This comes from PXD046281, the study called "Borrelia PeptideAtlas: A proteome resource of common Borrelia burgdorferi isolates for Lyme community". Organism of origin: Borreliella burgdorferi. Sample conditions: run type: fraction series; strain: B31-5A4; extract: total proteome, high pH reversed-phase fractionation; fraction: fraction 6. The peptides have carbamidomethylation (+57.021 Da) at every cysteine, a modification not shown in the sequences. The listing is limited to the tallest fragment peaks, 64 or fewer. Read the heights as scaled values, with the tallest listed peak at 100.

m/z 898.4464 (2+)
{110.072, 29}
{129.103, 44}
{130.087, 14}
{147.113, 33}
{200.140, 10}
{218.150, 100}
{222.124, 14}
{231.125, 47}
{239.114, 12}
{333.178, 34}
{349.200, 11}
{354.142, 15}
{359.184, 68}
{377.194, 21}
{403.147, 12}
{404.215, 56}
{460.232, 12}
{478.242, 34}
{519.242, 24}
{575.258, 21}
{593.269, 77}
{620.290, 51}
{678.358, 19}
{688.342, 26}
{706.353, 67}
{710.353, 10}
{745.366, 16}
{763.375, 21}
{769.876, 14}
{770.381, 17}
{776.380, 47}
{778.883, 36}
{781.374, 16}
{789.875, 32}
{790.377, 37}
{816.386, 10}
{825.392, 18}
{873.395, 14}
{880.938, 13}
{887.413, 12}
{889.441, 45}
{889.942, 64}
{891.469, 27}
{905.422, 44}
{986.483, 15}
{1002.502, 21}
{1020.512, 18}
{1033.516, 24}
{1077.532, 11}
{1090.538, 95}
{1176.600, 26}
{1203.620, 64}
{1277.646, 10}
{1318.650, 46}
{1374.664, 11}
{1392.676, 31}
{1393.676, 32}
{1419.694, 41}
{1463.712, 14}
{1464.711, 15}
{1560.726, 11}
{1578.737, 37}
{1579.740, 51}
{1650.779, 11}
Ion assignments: 147.113 -> y1+ +K, 218.150 -> y2+ +A, 333.178 -> y3+ +D, 404.215 -> y4+ +A, 519.242 -> y5+ +D, 620.290 -> y6+ +T, 776.380 -> y8+ +GV, 905.422 -> y9+ +E, 1033.516 -> y10+ +K, 1090.538 -> y11+ +G, 1203.620 -> y12+ +L, 1318.650 -> y13+ +D, 1419.694 -> y14+ +T, 710.353 -> y14++, 778.883 -> y15++ +H, 377.194 -> b3+ +[Glu->pyro-Glu]-EKH, 478.242 -> b4+ +T, 593.269 -> b5+ +D, 706.353 -> b6+ +L, 763.375 -> b7+ +G, 891.469 -> b8+ +K, 1020.512 -> b9+ +E, 1077.532 -> b10+ +G, 1176.600 -> b11+ +V, 1277.646 -> b12+ +T, 1392.676 -> b13+ +D, 1463.712 -> b14+ +A, 1578.737 -> b15+ +D, 789.875 -> b15++, 825.392 -> b16++ +A, 129.103 -> y1-H2O+, 130.087 -> y1-NH3+, 200.140 -> y2-H2O+, 887.413 -> y9-H2O+, 769.876 -> y15-H2O++, 222.124 -> b2-H2O+, 359.184 -> b3-H2O+, 460.232 -> b4-H2O+, 575.258 -> b5-H2O+, 688.342 -> b6-H2O+, 745.366 -> b7-H2O+, 1002.502 -> b9-H2O+, 1374.664 -> b13-H2O+, 1560.726 -> b15-H2O+, 816.386 -> b16-H2O++, 349.200 -> a3+, 678.358 -> a6+, 889.441 -> parent-H2O++, 239.114 -> int(HT), 354.142 -> int(HTD), 403.147 -> int(TDAD), 110.072 -> imm H, 770.381 -> y15-H2O++ isotope, 790.377 -> b15++ isotope, 889.942 -> parent-H2O++ isotope, 1393.676 -> b13+ isotope, 1464.711 -> b14+ isotope, 1579.740 -> b15+ isotope
Interpretation: [Glu->pyro-Glu]-EKHTDLGKEGVTDADAK - 99%
Formula: C75H122N22O29
Matched intensity: 94%
Stretches of unproven order: E1-K2